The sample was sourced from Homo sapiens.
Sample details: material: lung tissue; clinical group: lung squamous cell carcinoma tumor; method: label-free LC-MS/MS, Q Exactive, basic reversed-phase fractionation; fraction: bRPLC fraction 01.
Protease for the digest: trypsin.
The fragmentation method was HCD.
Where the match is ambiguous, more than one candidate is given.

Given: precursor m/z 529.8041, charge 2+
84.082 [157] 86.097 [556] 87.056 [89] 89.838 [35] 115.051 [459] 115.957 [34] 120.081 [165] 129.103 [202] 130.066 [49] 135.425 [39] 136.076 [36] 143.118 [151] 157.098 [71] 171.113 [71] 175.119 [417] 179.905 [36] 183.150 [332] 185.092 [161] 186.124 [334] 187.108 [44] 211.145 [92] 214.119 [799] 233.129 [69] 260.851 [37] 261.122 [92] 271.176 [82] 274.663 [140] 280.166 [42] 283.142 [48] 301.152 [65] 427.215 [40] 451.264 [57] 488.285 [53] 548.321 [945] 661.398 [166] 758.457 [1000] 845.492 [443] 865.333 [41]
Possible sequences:
* [+43.0058]-AVSPLPYLR (confidence 99%)
Error: +1.5 ppm; Explained intensity: 85%; Bonds covered: 7 of 8; Protein: von Willebrand factor (VWF, P04275); Location: 598-606; Organism: Homo sapiens; Order taken from the database: Y7-L8
Peaks accounted for:
- 86.097: immonium L/I
- 87.056: a1
- 115.051: b1
- 136.076: immonium Y
- 157.098: internal SP-CO
- 175.119: y1
- 183.150: internal PL-CO
- 185.092: internal SP
- 186.124: a2
- 187.108: internal VS
- 211.145: internal PL
- 214.119: b2
- 233.129: internal PY-CO
- 261.122: internal PY
- 271.176: y2-NH3
- 274.663: y4++
- 283.142: b3-H2O
- 301.152: b3
- 451.264: y3
- 548.321: y4
- 661.398: y5
- 758.457: y6
- 845.492: y7